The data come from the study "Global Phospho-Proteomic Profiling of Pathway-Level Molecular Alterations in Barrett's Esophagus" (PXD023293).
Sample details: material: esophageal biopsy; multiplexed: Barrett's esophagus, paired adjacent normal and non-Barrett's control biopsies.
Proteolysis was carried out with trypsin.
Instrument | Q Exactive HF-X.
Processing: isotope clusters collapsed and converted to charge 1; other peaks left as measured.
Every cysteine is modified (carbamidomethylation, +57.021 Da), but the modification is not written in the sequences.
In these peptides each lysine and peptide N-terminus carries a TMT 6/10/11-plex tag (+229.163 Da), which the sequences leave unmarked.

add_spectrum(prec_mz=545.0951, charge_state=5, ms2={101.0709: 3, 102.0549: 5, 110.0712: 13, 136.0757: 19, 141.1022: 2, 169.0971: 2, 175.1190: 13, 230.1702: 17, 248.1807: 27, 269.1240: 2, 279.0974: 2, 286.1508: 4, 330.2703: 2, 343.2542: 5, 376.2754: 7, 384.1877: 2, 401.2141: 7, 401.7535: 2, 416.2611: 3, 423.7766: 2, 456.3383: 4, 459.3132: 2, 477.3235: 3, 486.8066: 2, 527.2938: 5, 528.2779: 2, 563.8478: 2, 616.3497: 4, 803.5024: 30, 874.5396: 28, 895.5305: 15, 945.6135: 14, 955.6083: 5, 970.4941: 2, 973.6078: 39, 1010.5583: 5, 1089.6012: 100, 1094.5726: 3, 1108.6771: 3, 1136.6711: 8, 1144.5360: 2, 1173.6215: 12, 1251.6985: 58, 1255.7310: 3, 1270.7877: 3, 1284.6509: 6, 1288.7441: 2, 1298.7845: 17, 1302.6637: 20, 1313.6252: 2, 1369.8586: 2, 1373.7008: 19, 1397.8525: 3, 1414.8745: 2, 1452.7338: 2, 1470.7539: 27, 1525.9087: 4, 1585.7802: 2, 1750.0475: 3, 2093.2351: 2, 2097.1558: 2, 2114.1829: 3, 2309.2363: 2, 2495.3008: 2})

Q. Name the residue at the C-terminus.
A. R (arginine).

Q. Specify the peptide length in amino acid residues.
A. It has 17 residues.

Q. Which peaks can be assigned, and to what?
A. E immonium 102.0549, H immonium 110.0712, Y immonium 136.0757, internal PA-CO 141.1022, internal PA 169.0971, y1+ 175.1190, cleaved tag 230.1702, internal YD 279.0974, y2-H2O+ 286.1508, y3-NH3+ 384.1877, y3+ 401.2141, b3+ 803.5024, b4+ 874.5396, y5+ 895.5305, a5+ 945.6135, b5+ 973.6078, y6+ 1010.5583, a6+ 1108.6771, b6+ 1136.6711, y7+ 1173.6215, b7+ 1251.6985, y8-H2O+ 1284.6509, y8+ 1302.6637, y9+ 1373.7008, y10-H2O+ 1452.7338, y10+ 1470.7539, y11+ 1585.7802

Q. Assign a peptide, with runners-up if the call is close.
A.
1. KTDAVYDPAEYDKHPER (very high, 99%)

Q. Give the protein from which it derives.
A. Alpha-aminoadipic semialdehyde synthase, mitochondrial (AASS, Q9UDR5), residues 274 to 290.

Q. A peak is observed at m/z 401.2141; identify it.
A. That's y3+ at m/z 401.2141, in other words the last 3 residues (PER), charge 1+.